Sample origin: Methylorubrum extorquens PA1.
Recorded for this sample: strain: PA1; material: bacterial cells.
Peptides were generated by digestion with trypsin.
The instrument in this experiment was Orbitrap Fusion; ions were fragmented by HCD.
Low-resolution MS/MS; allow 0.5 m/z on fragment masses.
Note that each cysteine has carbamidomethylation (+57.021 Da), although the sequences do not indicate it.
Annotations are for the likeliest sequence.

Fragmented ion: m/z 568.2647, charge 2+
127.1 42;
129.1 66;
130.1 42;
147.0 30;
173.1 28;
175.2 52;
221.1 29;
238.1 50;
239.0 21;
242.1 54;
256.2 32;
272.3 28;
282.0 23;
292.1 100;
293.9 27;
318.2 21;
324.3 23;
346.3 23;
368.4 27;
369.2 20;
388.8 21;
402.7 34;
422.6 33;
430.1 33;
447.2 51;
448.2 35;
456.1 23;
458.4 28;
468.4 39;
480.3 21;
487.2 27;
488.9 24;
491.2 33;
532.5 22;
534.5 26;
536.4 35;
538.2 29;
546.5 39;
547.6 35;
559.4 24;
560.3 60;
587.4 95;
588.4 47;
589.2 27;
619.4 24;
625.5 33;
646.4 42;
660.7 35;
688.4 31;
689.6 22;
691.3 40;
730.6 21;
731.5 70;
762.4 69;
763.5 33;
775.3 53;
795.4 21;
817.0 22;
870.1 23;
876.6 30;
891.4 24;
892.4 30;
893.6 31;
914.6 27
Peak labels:
  587.4 y5+
  775.3 y7+
  175.2 y1+
  588.4 y5+ M+1
  646.4 b6+
  688.4 y6+
  876.6 y8+
  559.4 precursor-H2O++
Proposed peptide: (carb)-TDTSTPDTVR (90%)
Modifications: carbamylation on the N-terminus
Formula: C44H74N14O21
Precursor mass error: -0.4 ppm
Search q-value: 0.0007
From protein: cysteine synthase (BK022_11395, A0A1S1P688)
Location: 2-11
Observed mass: 1134.515 Da